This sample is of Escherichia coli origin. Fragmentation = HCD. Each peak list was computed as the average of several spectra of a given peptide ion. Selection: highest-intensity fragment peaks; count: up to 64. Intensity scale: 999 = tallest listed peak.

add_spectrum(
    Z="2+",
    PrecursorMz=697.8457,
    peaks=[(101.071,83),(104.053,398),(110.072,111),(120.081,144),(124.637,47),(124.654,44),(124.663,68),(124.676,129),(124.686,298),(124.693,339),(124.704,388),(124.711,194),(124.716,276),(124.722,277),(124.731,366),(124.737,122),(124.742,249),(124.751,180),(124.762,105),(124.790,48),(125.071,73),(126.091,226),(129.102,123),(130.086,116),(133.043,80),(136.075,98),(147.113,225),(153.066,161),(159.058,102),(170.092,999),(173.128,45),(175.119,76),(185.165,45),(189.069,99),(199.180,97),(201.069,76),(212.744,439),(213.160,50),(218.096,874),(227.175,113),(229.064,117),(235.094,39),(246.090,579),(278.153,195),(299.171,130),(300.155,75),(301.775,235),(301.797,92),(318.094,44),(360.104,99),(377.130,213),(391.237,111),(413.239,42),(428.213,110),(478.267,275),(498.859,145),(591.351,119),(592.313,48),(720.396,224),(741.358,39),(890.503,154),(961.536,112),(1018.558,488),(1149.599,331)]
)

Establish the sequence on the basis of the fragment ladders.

Precursor m/z 697.8457, charge 2+, neutral mass 1393.677 Da.

y series read C-terminus first; origin at water plus a proton (19.018):
y1 147.113: +128.095 = K
y2 278.153: +131.040 = M
y3 391.237: +113.084 = L/I
y4 478.267: +87.030 = S
y5 591.351: +113.084 = L/I
y6 720.396: +129.045 = E
y? 890.503: +170.107 = perhaps A + V, or G + L/I (order unknown)
y? 961.536: +71.033 = A
y? 1018.558: +57.022 = G
y? 1149.599: +131.041 = M
Subtract the last y ion from the whole peptide (MH+): 245.09 = perhaps M + N (order unknown)

Stepping through the b ions from the N-terminus, beginning from a proton (1.007):
b2 246.090: +245.083 = perhaps M + N (order unknown)
b3 377.130: +131.040 = M

Reading, N- to C-terminus: {245.083}MGA{170.107}ELSLMK (unresolved stretches are given as masses). Leu and Ile weigh the same, so both are written L.

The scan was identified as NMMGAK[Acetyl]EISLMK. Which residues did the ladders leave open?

245.083: NM, 245.083 by calculation
170.107: K[Acetyl], 170.106 by calculation
The peptide's calculated mass is 1393.677 Da.

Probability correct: 99%
Peak identities:
mz,ion
218.096,a2
246.090,b2
1018.558,y9
104.053,imm. M
1149.599,y10
478.267,y4
126.091,imm. K(ac)-NH3
147.113,y1
720.396,y6
377.130,b3
278.153,y2
890.503,y7
299.171,int. GAK[Acetyl]
129.102,y1-H2O
591.351,y5
229.064,b2-NH3
130.086,y1-NH3
961.536,y8
391.237,y3
428.213,int. GAK[Acetyl]E
360.104,b3-NH3
413.239,int. K[Acetyl]EI